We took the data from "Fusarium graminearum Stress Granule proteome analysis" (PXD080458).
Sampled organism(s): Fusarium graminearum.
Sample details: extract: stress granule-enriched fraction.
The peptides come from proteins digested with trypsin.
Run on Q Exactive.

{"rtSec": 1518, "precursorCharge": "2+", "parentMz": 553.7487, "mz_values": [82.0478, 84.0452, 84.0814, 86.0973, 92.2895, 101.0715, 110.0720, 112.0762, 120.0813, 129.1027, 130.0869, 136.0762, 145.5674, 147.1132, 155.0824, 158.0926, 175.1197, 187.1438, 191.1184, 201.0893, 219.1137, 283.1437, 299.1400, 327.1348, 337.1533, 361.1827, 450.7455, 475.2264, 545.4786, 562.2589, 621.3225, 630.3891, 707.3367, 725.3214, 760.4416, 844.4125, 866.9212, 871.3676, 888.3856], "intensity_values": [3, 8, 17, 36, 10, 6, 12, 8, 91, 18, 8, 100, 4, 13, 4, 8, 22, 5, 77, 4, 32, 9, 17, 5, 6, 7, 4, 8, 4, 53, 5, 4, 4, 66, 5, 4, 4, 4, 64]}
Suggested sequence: AFYYSNGER, near certain
PTMs: none | Calculated monoisotopic mass: 1105.4829 Da | Error: -0.0 ppm | Bonds covered: 6 of 8 | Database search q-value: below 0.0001 | Protein match: Protein kinase domain-containing protein (FUG_LOCUS122030, A0A2H3HJG0) | Precursor neutral mass: 1105.483 Da | Order not shown by the fragments: A1-F2, G7-E8
Fragment matches: 136.0762 = immonium Y; 120.0813 = immonium F; 191.1184 = a2; 725.3214 = y6; 888.3856 = y7; 562.2589 = y5; 219.1137 = b2; 175.1197 = y1; 299.1400 = internal-YY-CO; 158.0926 = y1-NH3; 84.0452 = immonium E-H2O; 475.2264 = y4; 361.1827 = y3; 327.1348 = internal-YY